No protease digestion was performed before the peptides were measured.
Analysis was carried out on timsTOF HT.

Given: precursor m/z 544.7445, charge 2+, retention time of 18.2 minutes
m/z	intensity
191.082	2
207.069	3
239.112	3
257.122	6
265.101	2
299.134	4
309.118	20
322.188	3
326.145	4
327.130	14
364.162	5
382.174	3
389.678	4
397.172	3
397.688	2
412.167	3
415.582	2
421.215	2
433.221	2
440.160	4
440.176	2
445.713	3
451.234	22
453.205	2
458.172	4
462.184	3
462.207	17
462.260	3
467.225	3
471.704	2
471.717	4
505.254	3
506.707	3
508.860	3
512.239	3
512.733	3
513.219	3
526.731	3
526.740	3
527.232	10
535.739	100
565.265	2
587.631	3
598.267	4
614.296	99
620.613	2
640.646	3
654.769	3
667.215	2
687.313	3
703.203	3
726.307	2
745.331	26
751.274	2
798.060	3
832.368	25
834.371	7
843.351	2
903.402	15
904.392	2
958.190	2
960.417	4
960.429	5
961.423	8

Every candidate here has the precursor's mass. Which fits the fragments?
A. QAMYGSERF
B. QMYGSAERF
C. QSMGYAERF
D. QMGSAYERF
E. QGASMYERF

Best fit: E

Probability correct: 99%
Fragment annotation: y2 = 322.188, y3 = 451.234, y4 = 614.296, y5 = 745.331, y6 = 832.368, y7 = 903.402, y8 = 960.429, b3 = 257.122, b8^2 = 462.207, y3-H2O = 433.221, y4-NH3^2 = 299.134, y5-H2O^2 = 364.162, y8-H2O^2 = 471.717, b3-H2O = 239.112, b4-H2O = 326.145, b4-NH3 = 327.130, b5-NH3 = 458.172, b8-H2O^2 = 453.205, prec-H2O^2 = 535.739